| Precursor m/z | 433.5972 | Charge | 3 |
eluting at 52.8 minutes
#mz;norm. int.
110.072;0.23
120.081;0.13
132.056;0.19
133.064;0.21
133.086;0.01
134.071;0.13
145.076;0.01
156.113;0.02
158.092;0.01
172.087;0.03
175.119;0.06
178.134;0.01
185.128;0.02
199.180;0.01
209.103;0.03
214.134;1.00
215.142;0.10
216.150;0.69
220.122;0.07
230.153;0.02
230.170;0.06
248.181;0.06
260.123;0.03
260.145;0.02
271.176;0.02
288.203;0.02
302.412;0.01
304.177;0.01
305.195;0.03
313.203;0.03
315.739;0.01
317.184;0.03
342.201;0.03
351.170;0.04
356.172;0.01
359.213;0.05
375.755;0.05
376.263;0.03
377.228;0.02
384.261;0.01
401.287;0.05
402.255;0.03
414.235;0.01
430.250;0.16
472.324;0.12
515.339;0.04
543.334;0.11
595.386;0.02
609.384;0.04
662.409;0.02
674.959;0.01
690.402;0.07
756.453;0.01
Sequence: [TMT6plex]-EAIFHALIR, near certain, 99%
Modifications: a TMT 6/10/11-plex tag on the N-terminus; Molecular formula: C58[13C]4H100N15[15N]O14; Bonds covered: 8 of 8; From protein: Sulfate adenylyltransferase (sat, Q31RJ2); Position in protein: 273-281; Protein's organism: Synechococcus elongatus; Neutral mass: 1297.770 Da; Order not fixed by the main ion series: none
Marked peaks:
- 110.07: imm. H
- 120.08: imm. F
- 158.09: y1-NH3
- 175.12: y1
- 230.17: intact tag
- 271.18: y2-NH3
- 288.20: y2
- 305.20: y5^2
- 356.17: internal FHA
- 359.21: b1
- 384.26: y3-NH3
- 401.29: y3
- 402.26: a2
- 414.24: b5^2
- 430.25: b2
- 472.32: y4
- 515.34: a3
- 543.33: b3
- 609.38: y5
- 662.41: a4
- 690.40: b4
- 756.45: y6

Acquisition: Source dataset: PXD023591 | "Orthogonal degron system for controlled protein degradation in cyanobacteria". The sample was prepared from Synechococcus elongatus PCC 7942 = FACHB-805. The sample: strain: PCC 7942; method: TMT labelling, nanoLC-MS/MS Q Exactive HF-X, HCD DDA; mixed conditions: uninduced, 2 h induced, 4 h induced degron system (3 replicates each). Peptides were produced with trypsin as the protease.